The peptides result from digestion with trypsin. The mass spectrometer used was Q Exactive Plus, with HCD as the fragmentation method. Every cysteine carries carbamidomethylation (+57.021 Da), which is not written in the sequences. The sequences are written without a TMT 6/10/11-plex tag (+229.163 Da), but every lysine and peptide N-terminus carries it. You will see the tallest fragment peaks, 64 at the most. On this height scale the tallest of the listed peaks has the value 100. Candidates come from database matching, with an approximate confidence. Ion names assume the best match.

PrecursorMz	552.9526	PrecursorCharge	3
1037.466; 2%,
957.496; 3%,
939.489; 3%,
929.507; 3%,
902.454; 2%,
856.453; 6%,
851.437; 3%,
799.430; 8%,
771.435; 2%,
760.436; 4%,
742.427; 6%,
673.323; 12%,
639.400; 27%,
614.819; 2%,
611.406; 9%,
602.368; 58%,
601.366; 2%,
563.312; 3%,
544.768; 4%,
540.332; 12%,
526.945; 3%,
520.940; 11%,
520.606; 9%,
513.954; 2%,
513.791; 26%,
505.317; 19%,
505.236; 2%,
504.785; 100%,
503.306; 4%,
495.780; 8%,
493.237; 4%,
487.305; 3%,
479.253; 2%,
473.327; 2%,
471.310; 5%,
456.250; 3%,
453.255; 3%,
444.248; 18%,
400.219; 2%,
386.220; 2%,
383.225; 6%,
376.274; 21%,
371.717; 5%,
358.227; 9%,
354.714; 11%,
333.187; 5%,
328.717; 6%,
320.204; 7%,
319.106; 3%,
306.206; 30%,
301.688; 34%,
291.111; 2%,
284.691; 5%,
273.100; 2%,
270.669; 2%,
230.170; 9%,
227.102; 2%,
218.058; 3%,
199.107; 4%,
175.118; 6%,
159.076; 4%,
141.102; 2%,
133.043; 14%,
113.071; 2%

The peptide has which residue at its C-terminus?
Residue: lysine (K).

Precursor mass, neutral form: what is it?
The value is 1655.836 Da, the product of (m/z − 1.00728) and 3.

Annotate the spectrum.
imm C(cam) at 133.043, tag ion at 230.170, y3++ at 301.688, internal-CGT at 319.106, b1 at 358.227, y5-H2O++ at 371.717, y1 at 376.274, b2 at 471.310, y2-H2O at 487.305, y2 at 505.317, b3-H3PO4 at 540.332, y3 at 602.368, b4-H3PO4 at 639.400, y5-H2O at 742.427, y5 at 760.436, b5-H3PO4 at 799.430, b6-H3PO4 at 856.453, y6-H2O at 902.454, b7-H3PO4 at 957.496, b7-H2O at 1037.466

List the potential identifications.
QLS[+79.9663]VCGTPEK (confident, 99%)

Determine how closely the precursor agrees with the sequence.
The deviation from the calculated m/z of 552.9526 is 0.0 ppm.